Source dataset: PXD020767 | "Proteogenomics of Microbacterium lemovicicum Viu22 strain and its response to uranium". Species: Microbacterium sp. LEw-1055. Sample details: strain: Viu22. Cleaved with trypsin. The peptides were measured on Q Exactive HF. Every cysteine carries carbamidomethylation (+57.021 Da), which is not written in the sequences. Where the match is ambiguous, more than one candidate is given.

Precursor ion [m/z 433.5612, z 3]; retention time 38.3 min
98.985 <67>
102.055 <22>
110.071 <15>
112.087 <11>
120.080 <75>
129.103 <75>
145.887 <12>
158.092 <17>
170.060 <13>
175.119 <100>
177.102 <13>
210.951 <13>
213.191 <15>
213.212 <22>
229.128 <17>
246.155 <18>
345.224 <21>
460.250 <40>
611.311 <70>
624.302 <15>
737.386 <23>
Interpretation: LREPDVEDVAR
Reliability: 99%
Also possible: none
Theoretical neutral mass: 1297.6626 Da | Mass error: -0.7 ppm | Share of listed intensity explained: 47% | Backbone bonds with an ion: 5 of 10 | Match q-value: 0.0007 | Precursor neutral mass: 1297.662 Da
Fragment matches: 175.119 y_1+, 611.311 b_5+, 460.250 y_4+, 102.055 E immonium, 345.224 y_3+, 246.155 y_2+, 229.128 y_2-NH3+, 158.092 y_1-NH3+, 112.087 R-NH3 immonium